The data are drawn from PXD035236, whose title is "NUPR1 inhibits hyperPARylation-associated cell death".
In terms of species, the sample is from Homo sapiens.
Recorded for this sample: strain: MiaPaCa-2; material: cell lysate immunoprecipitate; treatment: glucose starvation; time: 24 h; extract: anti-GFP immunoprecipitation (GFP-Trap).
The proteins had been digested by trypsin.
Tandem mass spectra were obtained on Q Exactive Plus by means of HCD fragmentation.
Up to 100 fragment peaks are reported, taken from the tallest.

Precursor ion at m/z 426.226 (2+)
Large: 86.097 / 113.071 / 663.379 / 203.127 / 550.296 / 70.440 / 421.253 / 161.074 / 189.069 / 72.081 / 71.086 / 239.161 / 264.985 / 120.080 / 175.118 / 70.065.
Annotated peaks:
175.118  y1 +R
421.253  y3 +VF
550.296  y4 +E
663.379  y5 +L
189.069  b2 +GM
161.074  a2
72.081  immonium V
86.097  immonium L/I
120.080  immonium F
Hits:
1. GMLEVFR, probability 99%
Modified residues: none
Chemical formula: C38H62N10O10S
Calculated mass: 850.4371 Da
Share of listed intensity explained: 58%
Backbone bonds with an ion: 4 of 6